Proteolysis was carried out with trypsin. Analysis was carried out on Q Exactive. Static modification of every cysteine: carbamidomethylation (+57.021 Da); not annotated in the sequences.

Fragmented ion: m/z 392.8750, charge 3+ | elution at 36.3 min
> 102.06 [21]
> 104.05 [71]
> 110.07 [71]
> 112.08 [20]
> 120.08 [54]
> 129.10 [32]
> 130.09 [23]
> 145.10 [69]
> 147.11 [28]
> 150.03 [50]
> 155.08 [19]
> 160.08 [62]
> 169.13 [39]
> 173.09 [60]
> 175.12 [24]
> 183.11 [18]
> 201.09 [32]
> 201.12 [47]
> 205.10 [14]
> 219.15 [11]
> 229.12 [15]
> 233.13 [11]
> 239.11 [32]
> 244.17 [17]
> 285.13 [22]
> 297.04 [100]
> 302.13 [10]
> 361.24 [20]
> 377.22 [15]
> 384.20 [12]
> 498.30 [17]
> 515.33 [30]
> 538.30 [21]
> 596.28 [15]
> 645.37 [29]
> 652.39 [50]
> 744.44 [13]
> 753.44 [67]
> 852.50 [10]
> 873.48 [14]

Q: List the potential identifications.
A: MTAEVFHTLK (99%)

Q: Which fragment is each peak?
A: y1 at 147.11; y3 at 361.24; y4 at 498.30; y5 at 645.37; y6 at 744.44; y7 at 873.48; y1-H2O at 129.10; y1-NH3 at 130.09; a2 at 205.10; internal-TAE at 302.13; internal-VFH at 384.20; E immonium at 102.06; M immonium at 104.05; H immonium at 110.07; F immonium at 120.08
Probable second peptide in the scan: IDPVTHNLIR, charge 3, m/z 393.23; its peaks: y1 at 175.12; b2 at 229.12; y4 at 515.33; y5 at 652.39; y6 at 753.44; y7 at 852.50